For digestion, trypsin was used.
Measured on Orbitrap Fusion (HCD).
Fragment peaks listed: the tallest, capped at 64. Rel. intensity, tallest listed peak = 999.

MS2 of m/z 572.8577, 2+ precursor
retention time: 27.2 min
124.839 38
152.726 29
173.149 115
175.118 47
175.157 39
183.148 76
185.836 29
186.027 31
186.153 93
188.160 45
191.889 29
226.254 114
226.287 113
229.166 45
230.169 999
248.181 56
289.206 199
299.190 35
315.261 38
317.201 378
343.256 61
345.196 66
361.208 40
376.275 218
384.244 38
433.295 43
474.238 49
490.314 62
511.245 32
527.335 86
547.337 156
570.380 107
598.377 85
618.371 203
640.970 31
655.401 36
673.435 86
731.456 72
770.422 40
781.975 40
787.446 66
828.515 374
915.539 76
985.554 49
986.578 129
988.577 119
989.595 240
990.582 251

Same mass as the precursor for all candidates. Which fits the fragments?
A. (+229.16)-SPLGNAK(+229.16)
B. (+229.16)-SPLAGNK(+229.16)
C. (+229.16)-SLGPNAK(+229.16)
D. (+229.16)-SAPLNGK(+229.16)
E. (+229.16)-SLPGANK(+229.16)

The answer is B. Matches among the b and y ions: 6 for A, 10 for B, 3 for C, 6 for D and 7 for E.

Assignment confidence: very strong
Explained peaks:
m/z 230.169: cleaved tag
m/z 289.206: a1
m/z 317.201: b1
m/z 376.275: y1
m/z 490.314: y2
m/z 527.335: b3
m/z 547.337: y3
m/z 570.380: a4
m/z 598.377: b4
m/z 618.371: y4
m/z 655.401: b5
m/z 731.456: y5
m/z 828.515: y6